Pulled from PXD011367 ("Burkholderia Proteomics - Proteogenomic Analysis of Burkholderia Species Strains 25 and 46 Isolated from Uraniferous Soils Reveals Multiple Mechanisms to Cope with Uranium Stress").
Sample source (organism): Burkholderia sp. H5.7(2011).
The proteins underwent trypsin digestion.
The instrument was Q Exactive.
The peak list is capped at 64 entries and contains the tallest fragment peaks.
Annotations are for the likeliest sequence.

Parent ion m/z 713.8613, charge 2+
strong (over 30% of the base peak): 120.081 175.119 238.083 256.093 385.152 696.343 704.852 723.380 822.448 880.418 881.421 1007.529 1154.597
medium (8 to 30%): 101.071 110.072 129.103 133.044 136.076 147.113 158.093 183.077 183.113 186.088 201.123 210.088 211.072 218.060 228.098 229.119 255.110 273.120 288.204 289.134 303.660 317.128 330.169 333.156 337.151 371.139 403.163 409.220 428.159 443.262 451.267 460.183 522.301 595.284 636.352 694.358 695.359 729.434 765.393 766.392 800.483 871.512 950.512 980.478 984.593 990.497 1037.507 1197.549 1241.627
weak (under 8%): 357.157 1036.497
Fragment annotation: 175.119 [y1 +R] | 288.204 [y2 +I] | 451.267 [y3 +Y] | 522.301 [y4 +A] | 636.352 [y5 +N] | 723.380 [y6 +S] | 822.448 [y7 +V] | 950.512 [y8 +Q] | 1007.529 [y9 +G] | 1154.597 [y10 +F] | 1241.627 [y11 +S] | 186.088 [b1 +[Carbamidomethyl]-Q] | 273.120 [b2 +S] | 990.497 [y9-NH3] | 255.110 [b2-H2O] | 256.093 [b2-NH3] | 403.163 [b3-NH3] | 460.183 [b4-NH3] | 158.093 [a1] | 704.852 [p-H2O^2] | 333.156 [internal-FGQ] | 101.071 [Q immonium] | 120.081 [F immonium] | 136.076 [Y immonium]
Best candidate: [Carbamidomethyl]-QSFGQVSNAYIR [80%]